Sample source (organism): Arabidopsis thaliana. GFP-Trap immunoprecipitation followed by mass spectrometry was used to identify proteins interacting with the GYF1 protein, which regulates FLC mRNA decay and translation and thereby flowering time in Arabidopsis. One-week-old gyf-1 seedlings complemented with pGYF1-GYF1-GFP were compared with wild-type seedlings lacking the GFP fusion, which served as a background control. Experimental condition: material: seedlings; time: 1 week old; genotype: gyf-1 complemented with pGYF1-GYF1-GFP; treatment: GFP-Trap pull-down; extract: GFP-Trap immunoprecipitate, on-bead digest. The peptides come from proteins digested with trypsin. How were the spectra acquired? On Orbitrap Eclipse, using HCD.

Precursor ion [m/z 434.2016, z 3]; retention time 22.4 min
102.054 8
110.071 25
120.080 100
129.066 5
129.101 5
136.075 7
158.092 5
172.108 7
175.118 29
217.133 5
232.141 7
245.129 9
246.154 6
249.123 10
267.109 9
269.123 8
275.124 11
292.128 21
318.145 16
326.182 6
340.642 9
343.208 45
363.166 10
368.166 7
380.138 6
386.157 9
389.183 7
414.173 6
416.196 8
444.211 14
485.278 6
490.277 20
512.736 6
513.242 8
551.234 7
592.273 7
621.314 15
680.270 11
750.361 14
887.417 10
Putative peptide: FEHHEMFPAR
Chance of being right: 99%
Close rivals: none
Mods: none
Intensity explained: 73%
Bond coverage: 8 of 9
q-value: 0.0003
Measured neutral mass: 1299.583 Da
Stretches of unproven order: F1-E2
Labelled peaks:
102.054 8 E immonium
110.071 25 H immonium
120.080 100 F immonium
129.066 5 ?
129.101 5 ?
136.075 7 ?
158.092 5 y1-NH3+
172.108 7 y3++
175.118 29 y1+
217.133 5 int. FP-CO
232.141 7 ?
245.129 9 int. FP
246.154 6 y2+
249.123 10 a2+
267.109 9 int. EH
269.123 8 ?
275.124 11 int. HH
292.128 21 ?
318.145 16 ?
326.182 6 y3-NH3+
340.642 9 b5++
343.208 45 y3+
363.166 10 ?
368.166 7 ?
380.138 6 ?
386.157 9 ?
389.183 7 ?
414.173 6 b3+
416.196 8 ?
444.211 14 y7++
485.278 6 ?
490.277 20 y4+
512.736 6 y8++
513.242 8 ?
551.234 7 b4+
592.273 7 ?
621.314 15 y5+
680.270 11 b5+
750.361 14 y6+
887.417 10 y7+